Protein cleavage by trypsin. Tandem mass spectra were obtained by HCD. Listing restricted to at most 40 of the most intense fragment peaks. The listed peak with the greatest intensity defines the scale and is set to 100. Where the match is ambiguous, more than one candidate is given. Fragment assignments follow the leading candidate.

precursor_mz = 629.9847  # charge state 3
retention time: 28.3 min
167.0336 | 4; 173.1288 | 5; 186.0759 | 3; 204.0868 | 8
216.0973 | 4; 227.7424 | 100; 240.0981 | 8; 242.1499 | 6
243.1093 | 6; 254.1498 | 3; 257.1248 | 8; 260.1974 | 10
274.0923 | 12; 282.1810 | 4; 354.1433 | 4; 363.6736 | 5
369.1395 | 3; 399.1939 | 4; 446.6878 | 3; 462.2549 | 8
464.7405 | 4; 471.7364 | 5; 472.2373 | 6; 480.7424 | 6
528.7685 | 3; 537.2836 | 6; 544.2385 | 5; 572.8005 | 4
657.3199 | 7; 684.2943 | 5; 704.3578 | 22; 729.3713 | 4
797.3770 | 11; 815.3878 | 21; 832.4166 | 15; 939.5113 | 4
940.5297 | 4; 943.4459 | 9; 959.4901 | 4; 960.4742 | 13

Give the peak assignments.
704.3578	y6
815.3878	b8
832.4166	y7
960.4742	y8
797.3770	b8-H2O
260.1974	y2
943.4459	y8-NH3
462.2549	y4
657.3199	b6
537.2836	y9(2+)
480.7424	y8(2+)
472.2373	y8-H2O(2+) isotope
471.7364	y8-H2O(2+)
544.2385	b5
572.8005	y10(2+)
528.7685	y9-NH3(2+)

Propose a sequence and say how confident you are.
ASQQELSALQQNQSDLK
Chance of being right: 0.99

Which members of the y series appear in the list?
y2, y4, y6, y7, y8, y9 and y10.

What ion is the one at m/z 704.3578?
The peak at m/z 704.3578 is assigned to y6, which represents the last 6 residues (NQSDLK), charge 1+.

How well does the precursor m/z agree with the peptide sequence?
The theoretical m/z is 629.9851, which gives an error of -0.6 ppm.

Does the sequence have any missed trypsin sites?
No missed sites.